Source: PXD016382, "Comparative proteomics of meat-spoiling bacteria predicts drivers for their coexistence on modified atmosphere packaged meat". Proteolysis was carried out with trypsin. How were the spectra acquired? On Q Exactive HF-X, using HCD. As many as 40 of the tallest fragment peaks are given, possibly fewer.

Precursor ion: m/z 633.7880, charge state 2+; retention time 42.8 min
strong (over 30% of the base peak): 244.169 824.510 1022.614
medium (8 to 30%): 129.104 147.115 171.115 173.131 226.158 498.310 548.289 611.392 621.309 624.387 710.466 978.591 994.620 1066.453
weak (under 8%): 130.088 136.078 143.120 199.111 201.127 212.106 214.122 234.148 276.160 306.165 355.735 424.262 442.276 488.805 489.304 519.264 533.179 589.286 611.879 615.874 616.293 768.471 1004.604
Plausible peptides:
- TVDFYDYESK | 90%
Modifications: none; Elemental formula: C58H79N11O21; Calculated monoisotopic mass: 1265.5452 Da; Precursor mass error: +12.8 ppm; Intensity explained: 13%; Protein match: D-alanine--D-alanine ligase (ddl, A0A5F0MGW6); Location: 248-257; Taxon: Carnobacterium divergens; Measured neutral mass: 1265.561 Da; Stretches of unproven order: T1-V2, D3-E8
Fragment ions: 173.131 a2, 147.115 y1, 1066.453 y8, 201.127 b2, 136.078 immonium Y, 130.088 y1-NH3, 234.148 y2